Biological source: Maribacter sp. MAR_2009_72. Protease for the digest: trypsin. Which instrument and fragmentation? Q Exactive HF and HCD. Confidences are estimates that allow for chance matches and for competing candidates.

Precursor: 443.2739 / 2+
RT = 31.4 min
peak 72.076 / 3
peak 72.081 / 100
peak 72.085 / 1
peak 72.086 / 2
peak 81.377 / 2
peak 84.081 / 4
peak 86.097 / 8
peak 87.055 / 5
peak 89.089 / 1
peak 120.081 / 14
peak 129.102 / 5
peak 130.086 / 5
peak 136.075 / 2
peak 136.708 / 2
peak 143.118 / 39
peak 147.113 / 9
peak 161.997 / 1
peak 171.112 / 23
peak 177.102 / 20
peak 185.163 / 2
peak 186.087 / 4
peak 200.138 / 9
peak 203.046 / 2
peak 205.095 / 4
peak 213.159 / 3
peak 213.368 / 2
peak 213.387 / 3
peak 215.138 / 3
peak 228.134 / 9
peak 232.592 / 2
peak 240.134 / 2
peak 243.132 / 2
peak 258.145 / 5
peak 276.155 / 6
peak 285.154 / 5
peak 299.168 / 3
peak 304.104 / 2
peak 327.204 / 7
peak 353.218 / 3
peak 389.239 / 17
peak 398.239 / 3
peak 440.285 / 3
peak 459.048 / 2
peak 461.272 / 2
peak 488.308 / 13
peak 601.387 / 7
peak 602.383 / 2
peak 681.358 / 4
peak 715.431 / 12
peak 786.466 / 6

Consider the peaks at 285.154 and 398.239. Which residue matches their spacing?
The spacing of 113.085 matches leucine or isoleucine (L/I), whose residue mass is 113.084.

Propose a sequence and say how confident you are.
* VANIVLEK | 0.99

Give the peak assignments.
147.113	y1
276.155	y2
389.239	y3
488.308	y4
601.387	y5
715.431	y6
786.466	y7
171.112	b2
285.154	b3
398.239	b4
129.102	y1-H2O
130.086	y1-NH3
258.145	y2-H2O
143.118	a2
185.163	int(IV-CO)
186.087	int(AN)
200.138	int(NI-CO)
213.159	int(IV)
215.138	int(LE-CO)
228.134	int(NI)
243.132	int(LE)
299.168	int(ANI)
327.204	int(NIV)
440.285	int(NIVL)
72.081	V immonium
84.081	K-NH3 immonium
86.097	L/I immonium
87.055	N immonium

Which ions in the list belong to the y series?
y1, y2, y3, y4, y5, y6 and y7.